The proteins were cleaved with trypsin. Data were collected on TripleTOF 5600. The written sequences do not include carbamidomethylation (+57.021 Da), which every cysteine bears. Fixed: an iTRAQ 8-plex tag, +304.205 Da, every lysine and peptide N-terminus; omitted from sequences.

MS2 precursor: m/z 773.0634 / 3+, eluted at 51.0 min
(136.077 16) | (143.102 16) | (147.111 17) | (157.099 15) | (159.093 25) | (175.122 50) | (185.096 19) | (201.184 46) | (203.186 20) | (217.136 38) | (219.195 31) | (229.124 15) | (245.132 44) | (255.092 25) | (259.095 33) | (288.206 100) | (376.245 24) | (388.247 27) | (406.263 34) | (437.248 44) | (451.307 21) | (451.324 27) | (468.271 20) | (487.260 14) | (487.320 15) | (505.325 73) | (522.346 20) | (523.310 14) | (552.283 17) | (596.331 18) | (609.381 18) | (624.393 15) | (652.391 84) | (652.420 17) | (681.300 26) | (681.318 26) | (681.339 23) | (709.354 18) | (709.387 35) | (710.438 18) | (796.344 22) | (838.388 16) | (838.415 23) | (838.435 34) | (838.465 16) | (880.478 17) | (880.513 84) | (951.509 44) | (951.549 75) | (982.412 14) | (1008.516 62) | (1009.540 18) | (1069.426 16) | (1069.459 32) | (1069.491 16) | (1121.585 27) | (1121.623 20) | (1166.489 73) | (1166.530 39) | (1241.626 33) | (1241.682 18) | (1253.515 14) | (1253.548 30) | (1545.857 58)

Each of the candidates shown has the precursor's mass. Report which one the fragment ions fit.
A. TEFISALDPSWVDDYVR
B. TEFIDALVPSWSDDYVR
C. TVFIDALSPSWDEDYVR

C, namely TVFIDALSPSWDEDYVR. Totals of matched b and y ions: 4 for A, 4 for B and 14 for C.

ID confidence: 0.90
Explained peaks: 880.513 [b5] | 652.391 [b3] | 951.549 [b6] | 505.325 [b2] | 175.122 [y1] | 437.248 [y3] | 1166.530 [y9] | 406.263 [b1] | 1069.459 [y8] | 1253.548 [y10] | 681.318 [y5] | 159.093 [imm(W)] | 796.344 [y6] | 552.283 [y4] | 136.077 [imm(Y)] | 487.320 [b2-H2O] | 624.393 [a3] | 982.412 [y7]
Probable co-eluting peptide: AFADELGIPFLETSAK, charge 3, m/z 773.09; its peaks: 709.387 [b4] | 710.438 [y4] | 951.509 [b6] | 1121.623 [b8]